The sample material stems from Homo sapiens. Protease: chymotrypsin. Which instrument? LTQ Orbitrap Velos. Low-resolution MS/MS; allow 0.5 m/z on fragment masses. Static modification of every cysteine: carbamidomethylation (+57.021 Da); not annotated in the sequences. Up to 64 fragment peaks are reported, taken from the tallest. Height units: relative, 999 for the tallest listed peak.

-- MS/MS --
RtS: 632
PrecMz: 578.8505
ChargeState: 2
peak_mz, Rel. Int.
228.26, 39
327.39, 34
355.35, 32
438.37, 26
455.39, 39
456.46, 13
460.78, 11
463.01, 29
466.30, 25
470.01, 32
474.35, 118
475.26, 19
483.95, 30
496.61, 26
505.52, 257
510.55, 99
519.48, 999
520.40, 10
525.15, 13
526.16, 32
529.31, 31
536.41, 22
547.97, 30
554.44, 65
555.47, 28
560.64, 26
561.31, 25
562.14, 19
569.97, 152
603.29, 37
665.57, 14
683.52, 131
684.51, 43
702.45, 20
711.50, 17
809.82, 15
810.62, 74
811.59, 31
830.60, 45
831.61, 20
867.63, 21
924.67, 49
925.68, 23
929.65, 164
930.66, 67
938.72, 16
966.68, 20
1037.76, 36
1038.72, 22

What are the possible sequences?
VKVKVEPSGIT - 0.99

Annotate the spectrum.
228.26 is b2 | 327.39 is b3 | 438.37 is b4-NH3 | 455.39 is b4 | 474.35 is y5 | 475.26 is y5 13C | 510.55 is b10-H2O 2+ | 519.48 is b10 2+ | 536.41 is b5-H2O | 554.44 is b5 | 555.47 is b5 13C | 569.97 is p-H2O 2+ | 603.29 is y6 | 683.52 is b6 | 830.60 is y8 | 831.61 is y8 13C | 867.63 is b8 | 924.67 is b9 | 925.68 is b9 13C | 929.65 is y9 | 930.66 is y9 13C | 1037.76 is b10 | 1038.72 is b10 13C

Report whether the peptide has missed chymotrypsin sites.
The peptide contains none.

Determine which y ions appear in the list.
y5, y6, y8 and y9.

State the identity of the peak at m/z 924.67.
m/z: 924.67 | Ion: b9 | Description: the first 9 residues (VKVKVEPSG), charge 1+